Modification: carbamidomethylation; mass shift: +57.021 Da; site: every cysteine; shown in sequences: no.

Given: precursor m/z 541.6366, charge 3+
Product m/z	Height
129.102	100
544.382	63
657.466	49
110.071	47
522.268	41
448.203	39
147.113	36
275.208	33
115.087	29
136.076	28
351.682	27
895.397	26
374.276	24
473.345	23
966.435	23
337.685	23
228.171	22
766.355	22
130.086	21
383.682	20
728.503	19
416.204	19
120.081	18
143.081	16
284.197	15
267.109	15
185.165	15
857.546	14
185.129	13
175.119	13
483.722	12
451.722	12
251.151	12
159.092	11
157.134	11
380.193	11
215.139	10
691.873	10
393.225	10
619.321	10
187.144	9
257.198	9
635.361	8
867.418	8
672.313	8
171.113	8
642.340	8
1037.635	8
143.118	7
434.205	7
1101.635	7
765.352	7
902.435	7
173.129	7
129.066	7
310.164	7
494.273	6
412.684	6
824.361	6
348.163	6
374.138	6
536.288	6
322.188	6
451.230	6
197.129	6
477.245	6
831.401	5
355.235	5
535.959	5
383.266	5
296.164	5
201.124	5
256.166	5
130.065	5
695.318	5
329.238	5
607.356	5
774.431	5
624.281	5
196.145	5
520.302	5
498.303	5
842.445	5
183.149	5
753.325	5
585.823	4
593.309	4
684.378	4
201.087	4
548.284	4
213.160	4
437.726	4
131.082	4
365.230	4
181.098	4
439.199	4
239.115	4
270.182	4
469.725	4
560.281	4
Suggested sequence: AALHEPM[Oxidation]EALAVVKK (99%)
Modified residues: oxidation on M7 | Calculated mass: 1621.8862 Da | Precursor mass error: +1.1 ppm | Intensity explained: 71% | Cleavages seen: 13 of 14 | Residues the ladder does not order: none
Peak labels:
129.102,y1-H2O+
544.382,y5+
657.466,y6+
110.071,H immonium
522.268,b5+
448.203,b8++
147.113,y1+
275.208,y2+
115.087,a2+
895.397,b8+
374.276,y3+
473.345,y4+
966.435,b9+
228.171,a3+
766.355,b7+
130.086,y1-NH3+
383.682,b7++
728.503,y7+
143.081,b2+
284.197,LAV internal
267.109,HE internal
857.546,y8+
185.129,AL internal
483.722,b9++
251.151,LH internal
157.134,AL-CO internal
380.193,LHE internal
393.225,b4+
619.321,b6+
257.198,y2-H2O+
171.113,AV internal
1037.635,y10-CH4SO+
143.118,AV-CO internal
1101.635,y10+
902.435,b9-CH4SO+
310.164,b6++
494.273,a5+
374.138,EPM[Oxidation] internal
322.188,ALH internal
451.230,ALHE internal
477.245,LHEP internal
831.401,b8-CH4SO+
355.235,ALAV internal
535.959,precursor-NH3+++
383.266,LAVV internal
256.166,b3+
329.238,y6++
520.302,precursor-CH4SO+++
684.378,y12++
201.087,EA internal
365.230,a4+
439.199,b8-H2O++
239.115,HE-CO internal
270.182,AVV internal

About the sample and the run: enzyme=trypsin. These are HCD spectra acquired on Orbitrap Exploris 480.